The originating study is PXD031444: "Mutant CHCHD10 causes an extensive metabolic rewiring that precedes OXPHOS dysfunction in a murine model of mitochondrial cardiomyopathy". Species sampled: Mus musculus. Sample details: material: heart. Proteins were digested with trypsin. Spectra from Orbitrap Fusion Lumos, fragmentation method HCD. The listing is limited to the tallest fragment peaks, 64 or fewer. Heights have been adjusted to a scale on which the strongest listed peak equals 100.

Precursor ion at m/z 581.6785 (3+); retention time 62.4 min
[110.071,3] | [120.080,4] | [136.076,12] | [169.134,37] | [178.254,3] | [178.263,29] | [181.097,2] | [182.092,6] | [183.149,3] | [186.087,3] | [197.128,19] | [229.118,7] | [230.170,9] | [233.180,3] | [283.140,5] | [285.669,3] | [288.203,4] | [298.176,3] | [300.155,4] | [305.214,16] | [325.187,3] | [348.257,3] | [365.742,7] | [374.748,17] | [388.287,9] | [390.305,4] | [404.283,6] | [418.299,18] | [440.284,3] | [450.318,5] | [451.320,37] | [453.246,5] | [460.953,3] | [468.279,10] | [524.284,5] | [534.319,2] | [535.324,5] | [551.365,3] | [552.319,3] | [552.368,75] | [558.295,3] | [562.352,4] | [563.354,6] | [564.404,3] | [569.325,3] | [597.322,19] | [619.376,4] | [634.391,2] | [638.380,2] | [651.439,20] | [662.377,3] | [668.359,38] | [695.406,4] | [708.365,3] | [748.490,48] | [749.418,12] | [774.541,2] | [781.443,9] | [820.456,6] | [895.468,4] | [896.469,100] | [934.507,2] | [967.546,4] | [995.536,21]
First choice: [TMTpro]-YEALDVPVTK[TMTpro] 99%
Mods: a TMTpro tag on the N-terminus and a TMTpro tag on K10; Molecular formula: C68[13C]14H133N13[15N]4O23; Explained intensity: 71%; Bonds covered: 9 of 9; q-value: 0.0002; Residues the ladder does not order: none
Matched peaks: {"y1": 451.320, "y2": 552.368, "y3": 651.439, "y4": 748.490, "y4++": 374.748, "y9++": 638.380, "b1": 468.279, "b2": 597.322, "b3": 668.359, "b4": 781.443, "b5": 896.469, "b6": 995.536, "y4-H2O++": 365.742, "a1": 440.284, "a2": 569.325, "a6": 967.546, "internal VP-CO": 169.134, "internal VP": 197.128, "internal LD": 229.118, "internal PVT": 298.176, "internal ALD": 300.155, "imm Y": 136.076, "cleaved tag": 305.214}